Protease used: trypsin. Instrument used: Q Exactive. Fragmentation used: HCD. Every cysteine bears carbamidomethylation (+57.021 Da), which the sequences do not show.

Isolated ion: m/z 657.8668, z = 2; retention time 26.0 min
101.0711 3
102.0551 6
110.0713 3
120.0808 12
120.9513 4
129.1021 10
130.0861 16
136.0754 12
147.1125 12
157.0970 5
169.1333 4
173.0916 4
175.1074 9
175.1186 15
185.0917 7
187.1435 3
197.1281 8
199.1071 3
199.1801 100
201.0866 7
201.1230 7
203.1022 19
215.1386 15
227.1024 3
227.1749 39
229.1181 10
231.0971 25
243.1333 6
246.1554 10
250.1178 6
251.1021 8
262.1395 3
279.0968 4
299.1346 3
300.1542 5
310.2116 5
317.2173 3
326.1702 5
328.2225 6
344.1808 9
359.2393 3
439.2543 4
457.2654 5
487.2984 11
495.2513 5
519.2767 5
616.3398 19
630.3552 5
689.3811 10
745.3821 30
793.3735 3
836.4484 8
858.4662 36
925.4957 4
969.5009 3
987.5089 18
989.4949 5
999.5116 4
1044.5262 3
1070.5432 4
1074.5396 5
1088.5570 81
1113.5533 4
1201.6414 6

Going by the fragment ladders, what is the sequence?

Precursor m/z 657.8668 at 2+ works out to 1313.719 Da neutral mass.

y ions read from the C-terminal end; the starting point is water plus a proton (19.018):
y1 175.1186: +156.1008 = R
y2 246.1554: +71.0368 = A
y3 359.2393: +113.0839 = L/I
y4 487.2984: +128.0591 = Q
y5 616.3398: +129.0414 = E
y6 745.3821: +129.0423 = E
y7 858.4662: +113.0841 = L/I
y8 987.5089: +129.0427 = E
y9 1088.5570: +101.0481 = T
y10 1201.6414: +113.0844 = L/I
Beyond the last y ion, up to the whole peptide (MH+): 113.08 = L/I

The b series goes from the N-terminus, and its starting value is a proton (1.007):
b2 227.1749: +226.1676 = perhaps L/I + L/I
b3 328.2225: +101.0476 = T
b4 457.2654: +129.0429 = E

The peptide comes out as IITELEEQIAR, calculated mass 1313.719 Da. These steps cannot tell L from I.

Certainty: 0.99
Identified fragments:
imm(Q): 101.0711
imm(E): 102.0551
y1: 175.1186
int IT-CO: 187.1435
int IT-H2O: 197.1281
a2: 199.1801
int TE-CO: 203.1022
int IT: 215.1386
b2: 227.1749
int TE: 231.0971
int EL: 243.1333
y2: 246.1554
b3-H2O: 310.2116
int ITE-H2O: 326.1702
b3: 328.2225
int ITE: 344.1808
y3: 359.2393
b4-H2O: 439.2543
b4: 457.2654
y4: 487.2984
y5: 616.3398
y6: 745.3821
y7: 858.4662
y8-H2O: 969.5009
y8: 987.5089
y9-H2O: 1070.5432
y9: 1088.5570
y10: 1201.6414